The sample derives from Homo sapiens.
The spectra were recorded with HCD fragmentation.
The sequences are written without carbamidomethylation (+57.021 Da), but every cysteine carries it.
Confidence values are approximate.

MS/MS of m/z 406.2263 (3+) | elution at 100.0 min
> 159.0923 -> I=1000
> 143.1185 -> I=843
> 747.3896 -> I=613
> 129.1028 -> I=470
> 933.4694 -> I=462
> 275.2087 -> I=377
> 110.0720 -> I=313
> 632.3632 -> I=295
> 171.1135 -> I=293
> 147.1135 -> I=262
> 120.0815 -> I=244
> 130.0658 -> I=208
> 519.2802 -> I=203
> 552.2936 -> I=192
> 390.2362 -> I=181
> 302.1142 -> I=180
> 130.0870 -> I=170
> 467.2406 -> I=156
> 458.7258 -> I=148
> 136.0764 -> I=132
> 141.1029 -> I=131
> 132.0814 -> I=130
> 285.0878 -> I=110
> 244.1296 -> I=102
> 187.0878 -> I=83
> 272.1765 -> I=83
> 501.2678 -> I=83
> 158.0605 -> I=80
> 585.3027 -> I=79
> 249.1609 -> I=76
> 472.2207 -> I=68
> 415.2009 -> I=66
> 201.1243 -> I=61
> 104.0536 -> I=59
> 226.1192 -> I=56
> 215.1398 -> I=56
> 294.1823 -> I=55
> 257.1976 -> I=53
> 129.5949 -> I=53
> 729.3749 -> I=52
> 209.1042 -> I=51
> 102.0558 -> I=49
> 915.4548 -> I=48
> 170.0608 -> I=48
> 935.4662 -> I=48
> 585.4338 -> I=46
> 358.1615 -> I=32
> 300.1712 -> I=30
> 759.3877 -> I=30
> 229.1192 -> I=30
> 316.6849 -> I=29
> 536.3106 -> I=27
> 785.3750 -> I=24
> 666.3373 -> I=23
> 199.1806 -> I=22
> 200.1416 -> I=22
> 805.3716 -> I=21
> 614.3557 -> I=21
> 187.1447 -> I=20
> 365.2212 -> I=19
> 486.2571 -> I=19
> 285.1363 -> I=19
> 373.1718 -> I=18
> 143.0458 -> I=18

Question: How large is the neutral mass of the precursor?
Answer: 1215.657 Da, i.e. (m/z − 1.00728) × 3.

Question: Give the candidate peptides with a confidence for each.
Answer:
  IGLWDLEDKK (99%)

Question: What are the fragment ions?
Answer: y1 = 147.1135, y2 = 275.2087, y3 = 390.2362, y4 = 519.2802, y5 = 632.3632, y5 2+ = 316.6849, y6 = 747.3896, y7 = 933.4694, y7 2+ = 467.2406, y9 2+ = 552.2936, b2 = 171.1135, b5 = 585.3027, y1-H2O = 129.1028, y1-NH3 = 130.0870, y2-H2O = 257.1976, y2-NH3 2+ = 129.5949, y4-H2O = 501.2678, y5-H2O = 614.3557, y6-H2O = 729.3749, y7-H2O = 915.4548, y7-NH3 2+ = 458.7258, a2 = 143.1185, int. DL-CO = 201.1243, int. DL = 229.1192, int. DK = 244.1296, int. LW-CO = 272.1765, int. LW = 300.1712, int. WD = 302.1142, int. DLE = 358.1615, int. EDK = 373.1718, int. LWD = 415.2009, int. GLWD = 472.2207, int. LEDK = 486.2571, imm(E) = 102.0558, imm(W) = 159.0923

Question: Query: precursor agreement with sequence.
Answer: That is an error of +5.9 ppm, since the calculated m/z is 406.2239.

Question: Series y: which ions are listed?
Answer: y1, y2, y3, y4, y5, y6, y7 and y9.

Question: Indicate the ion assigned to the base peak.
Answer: m/z 159.0923, ion imm(W), the immonium ion of tryptophan.

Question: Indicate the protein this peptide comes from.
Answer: WD repeat-containing protein 36 (WDR36, Q8NI36), residues 258 to 267.